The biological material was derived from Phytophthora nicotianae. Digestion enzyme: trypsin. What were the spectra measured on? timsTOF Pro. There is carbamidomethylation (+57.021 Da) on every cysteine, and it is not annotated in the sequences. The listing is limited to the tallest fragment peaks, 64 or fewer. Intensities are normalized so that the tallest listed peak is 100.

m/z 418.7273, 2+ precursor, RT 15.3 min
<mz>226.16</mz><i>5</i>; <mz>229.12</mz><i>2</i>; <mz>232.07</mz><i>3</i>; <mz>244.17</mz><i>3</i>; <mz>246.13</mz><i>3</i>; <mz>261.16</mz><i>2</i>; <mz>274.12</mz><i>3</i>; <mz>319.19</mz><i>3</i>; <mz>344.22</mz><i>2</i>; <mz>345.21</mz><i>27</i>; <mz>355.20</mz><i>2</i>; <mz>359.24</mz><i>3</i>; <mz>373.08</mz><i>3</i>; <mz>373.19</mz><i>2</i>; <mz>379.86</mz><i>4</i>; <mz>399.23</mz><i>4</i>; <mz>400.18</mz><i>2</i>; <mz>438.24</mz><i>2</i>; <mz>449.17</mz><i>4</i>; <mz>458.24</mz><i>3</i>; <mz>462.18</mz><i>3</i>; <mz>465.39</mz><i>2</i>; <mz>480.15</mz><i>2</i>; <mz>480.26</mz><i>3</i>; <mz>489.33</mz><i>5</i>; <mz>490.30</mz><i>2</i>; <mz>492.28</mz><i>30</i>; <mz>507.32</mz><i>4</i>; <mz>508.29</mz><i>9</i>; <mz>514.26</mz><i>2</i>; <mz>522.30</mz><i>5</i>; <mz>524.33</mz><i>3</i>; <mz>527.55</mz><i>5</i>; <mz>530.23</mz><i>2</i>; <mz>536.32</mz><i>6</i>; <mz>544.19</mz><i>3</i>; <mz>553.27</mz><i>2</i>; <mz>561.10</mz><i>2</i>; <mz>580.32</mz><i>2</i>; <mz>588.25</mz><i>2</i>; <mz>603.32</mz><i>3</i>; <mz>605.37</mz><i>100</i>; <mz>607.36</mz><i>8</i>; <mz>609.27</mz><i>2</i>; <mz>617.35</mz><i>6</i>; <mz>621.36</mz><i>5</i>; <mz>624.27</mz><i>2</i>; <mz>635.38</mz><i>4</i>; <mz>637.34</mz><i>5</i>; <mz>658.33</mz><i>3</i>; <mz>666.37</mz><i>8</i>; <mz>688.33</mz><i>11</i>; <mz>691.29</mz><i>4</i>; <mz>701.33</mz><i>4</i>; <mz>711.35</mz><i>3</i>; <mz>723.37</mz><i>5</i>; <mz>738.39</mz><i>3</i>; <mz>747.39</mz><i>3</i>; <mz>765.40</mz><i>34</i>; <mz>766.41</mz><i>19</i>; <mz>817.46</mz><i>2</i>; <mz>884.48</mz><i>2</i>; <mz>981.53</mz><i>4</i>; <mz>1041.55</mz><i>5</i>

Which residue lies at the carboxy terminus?
That is lysine (K).

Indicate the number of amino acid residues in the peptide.
The peptide is 7 residues long.

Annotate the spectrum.
244.17 y2 +PK, 345.21 y3 +T, 492.28 y4 +F, 605.37 y5 +L, 765.40 y6 +C, 232.07 b2 +AC, 747.39 y6-H2O, 246.13 internal-CL-CO, 261.16 internal-LF, 274.12 internal-CL

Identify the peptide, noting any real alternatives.
ACLFTPK
Match probability: 90%

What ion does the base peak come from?
The peak at m/z 605.37 is y5: the last 5 residues (LFTPK), charge 1+.

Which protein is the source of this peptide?
Heat shock protein 90-2 (L915_02025, W2JPU5), residues 314 to 320 (other genes whose proteins hold it: 5).